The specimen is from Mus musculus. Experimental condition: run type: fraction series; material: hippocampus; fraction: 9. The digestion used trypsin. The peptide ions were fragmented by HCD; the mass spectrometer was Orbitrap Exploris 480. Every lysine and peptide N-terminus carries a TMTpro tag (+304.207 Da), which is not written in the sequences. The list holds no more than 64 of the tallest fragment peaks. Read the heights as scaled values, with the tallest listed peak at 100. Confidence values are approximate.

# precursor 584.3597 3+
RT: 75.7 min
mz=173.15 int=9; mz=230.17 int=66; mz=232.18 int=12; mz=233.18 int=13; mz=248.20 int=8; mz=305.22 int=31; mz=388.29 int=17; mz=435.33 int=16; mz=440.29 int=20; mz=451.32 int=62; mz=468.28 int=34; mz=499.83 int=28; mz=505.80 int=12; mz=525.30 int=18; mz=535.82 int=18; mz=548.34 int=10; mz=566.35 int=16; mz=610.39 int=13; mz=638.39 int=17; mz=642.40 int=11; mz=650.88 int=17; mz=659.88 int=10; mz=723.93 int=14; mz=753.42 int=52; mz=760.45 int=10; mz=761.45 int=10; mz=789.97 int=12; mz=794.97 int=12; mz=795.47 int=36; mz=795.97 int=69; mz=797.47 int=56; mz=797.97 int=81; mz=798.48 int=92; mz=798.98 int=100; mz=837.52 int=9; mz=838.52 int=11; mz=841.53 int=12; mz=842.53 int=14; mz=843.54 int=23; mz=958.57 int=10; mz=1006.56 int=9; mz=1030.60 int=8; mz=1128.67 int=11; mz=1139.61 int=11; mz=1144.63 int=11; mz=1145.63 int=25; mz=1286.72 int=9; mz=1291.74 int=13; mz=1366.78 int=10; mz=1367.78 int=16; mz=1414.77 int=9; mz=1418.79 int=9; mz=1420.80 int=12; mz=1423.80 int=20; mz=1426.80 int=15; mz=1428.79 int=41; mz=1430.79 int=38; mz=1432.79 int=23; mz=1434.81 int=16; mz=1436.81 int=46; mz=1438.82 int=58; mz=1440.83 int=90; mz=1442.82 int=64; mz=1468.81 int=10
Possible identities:
1. YGIDKDK (high, 98%)
Mods: only the fixed ones | Precursor error: +7.2 ppm | Backbone bonds with an ion: 6 of 6 | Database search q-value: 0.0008 | Source protein: Src substrate cortactin (Cttn, Q60598) | Species: Mus musculus | Order not shown by the fragments: none
Matched peaks: 305.22 [whole tag] | 440.29 [a1] | 451.32 [y1] | 468.28 [b1] | 499.83 [y3(2+)] | 525.30 [b2] | 548.34 [y2-H2O] | 566.35 [y2] | 610.39 [a3] | 638.39 [b3] | 642.40 [y6(2+)] | 650.88 [b6(2+)] | 753.42 [b4]